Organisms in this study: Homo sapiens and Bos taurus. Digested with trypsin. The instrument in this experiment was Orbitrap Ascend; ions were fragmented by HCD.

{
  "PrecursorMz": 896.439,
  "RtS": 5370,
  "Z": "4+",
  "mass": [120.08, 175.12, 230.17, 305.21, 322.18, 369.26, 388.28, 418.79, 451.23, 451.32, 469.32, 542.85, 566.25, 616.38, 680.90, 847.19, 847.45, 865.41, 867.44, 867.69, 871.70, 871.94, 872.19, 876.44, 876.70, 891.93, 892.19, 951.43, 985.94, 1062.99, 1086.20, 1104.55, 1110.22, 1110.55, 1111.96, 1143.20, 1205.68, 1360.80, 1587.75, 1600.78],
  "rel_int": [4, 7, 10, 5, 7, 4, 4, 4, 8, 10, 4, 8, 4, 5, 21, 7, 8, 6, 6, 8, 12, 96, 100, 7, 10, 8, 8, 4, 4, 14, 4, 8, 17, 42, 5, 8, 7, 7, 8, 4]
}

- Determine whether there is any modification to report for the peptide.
  Yes - a TMTpro tag on the N-terminus, a TMTpro tag on K1, phosphorylation on S9 and a TMTpro tag on K18.

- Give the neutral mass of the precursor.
  Mass (neutral) 3581.727 Da, computed as (m/z − 1.00728) × 4.

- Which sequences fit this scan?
  [TMTpro]-K[TMTpro]VTFFEPGS[Phospho]GDENGTSNK[TMTpro]EDEFR, 99%

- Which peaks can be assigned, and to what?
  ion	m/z
F immonium	120.08
y1	175.12
intact tag	305.21
y2	322.18
b1++	369.26
b2++	418.79
y3	451.23
b3++	469.32
b4++	542.85
y4	566.25
b5++	616.38
b6++	680.90
y12++	865.41
p-H3PO4++++	871.94
p-H3PO4++++ iso1	872.19
p-H2O++++	891.93
p-NH3++++	892.19
y14++	951.43
y15-H3PO4++	985.94
y17-H3PO4++	1062.99
y17++	1111.96
b6	1360.80
y11	1600.78

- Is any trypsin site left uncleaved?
  After K1 and K18; 2 in total.